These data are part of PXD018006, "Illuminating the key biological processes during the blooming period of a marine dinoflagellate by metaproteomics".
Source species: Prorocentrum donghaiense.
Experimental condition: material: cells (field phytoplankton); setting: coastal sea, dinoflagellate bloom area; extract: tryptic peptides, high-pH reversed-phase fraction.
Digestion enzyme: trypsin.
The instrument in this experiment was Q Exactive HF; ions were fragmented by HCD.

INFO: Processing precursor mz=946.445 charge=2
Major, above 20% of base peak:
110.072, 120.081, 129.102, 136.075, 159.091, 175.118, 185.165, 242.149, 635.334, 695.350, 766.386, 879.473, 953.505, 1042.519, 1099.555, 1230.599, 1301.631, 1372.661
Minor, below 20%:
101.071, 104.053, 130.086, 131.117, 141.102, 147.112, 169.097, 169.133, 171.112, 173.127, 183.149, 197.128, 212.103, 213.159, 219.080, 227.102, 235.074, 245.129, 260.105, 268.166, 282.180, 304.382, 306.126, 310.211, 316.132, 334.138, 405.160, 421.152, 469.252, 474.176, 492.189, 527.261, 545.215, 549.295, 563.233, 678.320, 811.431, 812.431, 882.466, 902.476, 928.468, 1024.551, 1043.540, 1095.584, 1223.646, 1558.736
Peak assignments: 175.118 (y1), 469.252 (y3), 695.350 (y5), 766.386 (y6), 879.473 (y7), 1042.519 (y8), 1099.555 (y9), 1230.599 (y10), 1301.631 (y11), 1372.661 (y12), 1558.736 (y13), 171.112 (b2), 334.138 (b3), 678.320 (y5-17), 316.132 (b3-18), 141.102 (int. AP-28), 169.097 (int. AP), 227.102 (int. PE), 235.074 (int. AM(+31.99)), 260.105 (int. AMG), 282.180 (int. IAP), 421.152 (int. AM(+31.99)W), 492.189 (int. AM(+31.99)WA), 104.053 (immonium M), 120.081 (immonium F), 136.075 (immonium Y), 159.091 (immonium W)
Peptide: VAM(+31.99)WAAMGYIAPEFFR (prob. 90%)
Formula: C89H126N20O22S2
Theoretical neutral mass: 1890.8797 Da
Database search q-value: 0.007
Measured neutral mass: 1890.875 Da
Residues the ladder does not order: V1-A2, P12-E13